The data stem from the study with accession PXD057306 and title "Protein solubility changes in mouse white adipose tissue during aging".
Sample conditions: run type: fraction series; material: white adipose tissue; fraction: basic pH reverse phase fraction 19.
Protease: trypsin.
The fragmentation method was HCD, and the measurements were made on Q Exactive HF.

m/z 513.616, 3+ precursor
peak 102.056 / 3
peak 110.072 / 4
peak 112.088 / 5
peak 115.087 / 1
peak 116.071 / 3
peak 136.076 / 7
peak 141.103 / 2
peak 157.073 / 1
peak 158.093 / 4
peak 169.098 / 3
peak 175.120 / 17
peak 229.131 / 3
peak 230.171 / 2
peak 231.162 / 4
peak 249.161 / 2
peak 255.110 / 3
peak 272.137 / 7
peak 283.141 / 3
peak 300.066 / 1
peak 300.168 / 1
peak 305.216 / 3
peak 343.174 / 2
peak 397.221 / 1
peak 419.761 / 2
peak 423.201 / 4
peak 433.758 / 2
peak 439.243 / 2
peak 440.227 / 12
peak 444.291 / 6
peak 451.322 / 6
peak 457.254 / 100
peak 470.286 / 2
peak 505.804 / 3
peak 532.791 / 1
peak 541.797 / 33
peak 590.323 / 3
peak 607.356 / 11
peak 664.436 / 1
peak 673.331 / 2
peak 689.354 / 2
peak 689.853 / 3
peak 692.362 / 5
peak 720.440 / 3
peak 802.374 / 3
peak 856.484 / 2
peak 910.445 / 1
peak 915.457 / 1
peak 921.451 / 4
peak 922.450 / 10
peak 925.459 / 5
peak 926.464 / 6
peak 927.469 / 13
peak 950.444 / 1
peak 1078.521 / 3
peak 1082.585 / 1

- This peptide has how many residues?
  It contains 10 residues.

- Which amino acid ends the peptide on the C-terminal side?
  R, that is, arginine.

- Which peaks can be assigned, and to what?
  {"102.056": "immonium E", "112.088": "immonium R-NH3", "136.076": "immonium Y", "141.103": "PA-CO internal", "158.093": "y1-NH3", "169.098": "PA internal", "175.120": "y1", "229.131": "y4^2", "231.162": "b1^2", "272.137": "y2-NH3", "283.141": "PAN internal", "305.216": "cleaved tag", "343.174": "y3-NH3", "433.758": "b4^2", "439.243": "y4-H2O", "440.227": "y4-NH3", "457.254": "y4", "532.791": "b6-H2O^2", "541.797": "b6^2", "590.323": "b7^2", "607.356": "b2-NH3", "673.331": "y6", "720.440": "b3-NH3", "802.374": "y7", "915.457": "y8", "1078.521": "y9", "1082.585": "b6"}

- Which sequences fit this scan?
  [+304.2071]-RYIETDPANR
Certainty: high, 99%
Competing matches: none

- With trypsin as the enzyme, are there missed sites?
  1 left uncut: after R1.

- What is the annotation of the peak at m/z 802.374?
  Assignment for m/z 802.374: y7, i.e. the last 7 residues (ETDPANR), charge 1+.